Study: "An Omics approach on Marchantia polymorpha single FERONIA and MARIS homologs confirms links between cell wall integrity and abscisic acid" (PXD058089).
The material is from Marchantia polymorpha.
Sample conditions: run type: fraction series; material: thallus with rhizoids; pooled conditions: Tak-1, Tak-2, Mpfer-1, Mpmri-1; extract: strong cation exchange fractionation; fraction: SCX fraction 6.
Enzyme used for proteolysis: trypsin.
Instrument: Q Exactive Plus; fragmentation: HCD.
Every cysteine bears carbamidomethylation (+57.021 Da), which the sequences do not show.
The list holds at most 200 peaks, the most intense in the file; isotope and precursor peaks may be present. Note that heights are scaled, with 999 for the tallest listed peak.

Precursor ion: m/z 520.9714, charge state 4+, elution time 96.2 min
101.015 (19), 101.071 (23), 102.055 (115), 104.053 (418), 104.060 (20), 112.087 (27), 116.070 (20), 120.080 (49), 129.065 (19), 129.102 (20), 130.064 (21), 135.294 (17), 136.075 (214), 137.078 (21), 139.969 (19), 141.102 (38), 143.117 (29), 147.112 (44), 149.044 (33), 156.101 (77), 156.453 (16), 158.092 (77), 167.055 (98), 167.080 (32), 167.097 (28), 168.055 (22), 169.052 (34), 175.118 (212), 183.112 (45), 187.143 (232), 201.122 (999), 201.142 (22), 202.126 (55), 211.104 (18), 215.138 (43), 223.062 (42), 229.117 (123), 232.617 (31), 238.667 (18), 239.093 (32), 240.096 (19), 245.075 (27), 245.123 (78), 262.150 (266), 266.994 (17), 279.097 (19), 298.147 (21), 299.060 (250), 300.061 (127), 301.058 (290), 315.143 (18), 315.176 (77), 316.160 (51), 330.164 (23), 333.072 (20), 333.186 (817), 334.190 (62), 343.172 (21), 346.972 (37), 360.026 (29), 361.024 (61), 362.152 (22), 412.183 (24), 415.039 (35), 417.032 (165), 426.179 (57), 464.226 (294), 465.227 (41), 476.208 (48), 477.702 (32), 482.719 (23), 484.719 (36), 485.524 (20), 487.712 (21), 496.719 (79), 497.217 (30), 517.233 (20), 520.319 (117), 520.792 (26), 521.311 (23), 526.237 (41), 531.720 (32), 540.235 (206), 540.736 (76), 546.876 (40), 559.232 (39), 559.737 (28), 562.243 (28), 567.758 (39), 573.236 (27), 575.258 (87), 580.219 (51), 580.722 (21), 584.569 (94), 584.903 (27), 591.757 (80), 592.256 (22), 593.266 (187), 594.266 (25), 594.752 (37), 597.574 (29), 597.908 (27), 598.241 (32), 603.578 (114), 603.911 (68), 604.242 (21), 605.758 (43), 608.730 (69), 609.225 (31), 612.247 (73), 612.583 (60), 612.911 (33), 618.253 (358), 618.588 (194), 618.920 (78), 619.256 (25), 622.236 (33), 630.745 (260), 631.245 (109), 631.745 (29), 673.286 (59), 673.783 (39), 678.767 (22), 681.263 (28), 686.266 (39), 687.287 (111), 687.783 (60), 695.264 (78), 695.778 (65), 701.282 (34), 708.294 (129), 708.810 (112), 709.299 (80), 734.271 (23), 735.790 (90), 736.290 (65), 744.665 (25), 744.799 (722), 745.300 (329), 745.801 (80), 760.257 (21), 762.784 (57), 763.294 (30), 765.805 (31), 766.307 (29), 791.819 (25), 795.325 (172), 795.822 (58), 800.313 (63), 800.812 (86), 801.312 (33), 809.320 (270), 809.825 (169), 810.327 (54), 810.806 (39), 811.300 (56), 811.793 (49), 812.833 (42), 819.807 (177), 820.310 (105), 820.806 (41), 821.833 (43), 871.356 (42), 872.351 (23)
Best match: DITLNGAVEQMYDEMASR with a calcium ion in place of two protons (+37.947 Da) (unlocalised)
Posterior probability: 0.90
Measured neutral mass: 2079.856 Da
Interpreted peaks: [(175.12, "y1 +R"), (262.15, "y2 +S"), (333.19, "y3 +A"), (167.10, "y3 2+"), (464.23, "y4 +M"), (232.62, "y4 2+"), (593.27, "y5 +E"), (708.29, "y6 +D"), (871.36, "y7 +Y"), (734.27, "y12 2+"), (762.78, "y13 2+ +G"), (819.81, "y14 2+ +N"), (229.12, "b2 +DI"), (330.16, "b3 +T"), (158.09, "y1-NH3"), (245.12, "y2-NH3"), (315.18, "y3-H2O"), (316.16, "y3-NH3"), (575.26, "y5-H2O"), (810.81, "y14-H2O 2+"), (811.30, "y14-NH3 2+"), (211.10, "b2-H2O"), (201.12, "a2"), (129.07, "int. GA"), (187.14, "int. IT-CO"), (215.14, "int. IT"), (245.08, "int. DE"), (279.10, "int. YD"), (101.07, "imm. Q"), (102.06, "imm. E"), (104.05, "imm. M"), (112.09, "imm. R-NH3"), (136.08, "imm. Y"), (137.08, "imm. Y isotope"), (202.13, "a2 isotope"), (334.19, "y3 isotope"), (465.23, "y4 isotope"), (594.27, "y5 isotope"), (709.30, "y6 isotope"), (820.31, "y14 2+ isotope"), (820.81, "y14 2+ 2nd isotope"), (872.35, "y7 isotope")]